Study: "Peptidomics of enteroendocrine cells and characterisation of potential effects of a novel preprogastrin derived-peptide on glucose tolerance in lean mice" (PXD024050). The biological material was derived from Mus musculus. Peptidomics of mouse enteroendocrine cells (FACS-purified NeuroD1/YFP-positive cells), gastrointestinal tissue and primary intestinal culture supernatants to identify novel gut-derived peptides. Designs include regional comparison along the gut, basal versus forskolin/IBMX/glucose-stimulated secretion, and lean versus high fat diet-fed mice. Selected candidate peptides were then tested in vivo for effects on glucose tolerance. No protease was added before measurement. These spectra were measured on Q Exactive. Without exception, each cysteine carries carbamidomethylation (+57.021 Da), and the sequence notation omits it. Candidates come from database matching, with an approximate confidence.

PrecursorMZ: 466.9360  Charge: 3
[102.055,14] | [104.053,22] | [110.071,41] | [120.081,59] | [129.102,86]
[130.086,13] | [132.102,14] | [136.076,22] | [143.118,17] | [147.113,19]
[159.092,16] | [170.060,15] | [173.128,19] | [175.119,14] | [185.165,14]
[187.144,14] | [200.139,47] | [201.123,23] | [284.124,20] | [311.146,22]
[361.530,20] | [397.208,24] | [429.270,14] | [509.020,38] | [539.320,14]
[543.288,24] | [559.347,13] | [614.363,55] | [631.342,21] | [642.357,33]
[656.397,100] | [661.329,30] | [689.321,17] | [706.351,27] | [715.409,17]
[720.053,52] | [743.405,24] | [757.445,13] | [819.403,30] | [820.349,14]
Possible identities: {"GLRDTVTPGELLK": 0.99}
Elemental formula: C61H107N17O20 | Calculated mass: 1397.7878 Da | Precursor error: -1.2 ppm | Cleavages seen: 6 of 12 | Source protein: Epiplakin (Eppk1, Q8R0W0) | Protein positions: 570-582 | Protein's organism: Mus musculus | Neutral mass: 1397.786 Da
Labelled peaks:
102.055	Imm-E
129.102	y1-H2O+
130.086	y1-NH3+
143.118	a2+
147.113	y1+
187.144	y3++
284.124	internal-PGE
397.208	internal-PGEL
543.288	b5+
559.347	y5+
614.363	a6+
642.357	b6+
656.397	y6+
715.409	a7+
743.405	b7+
757.445	y7+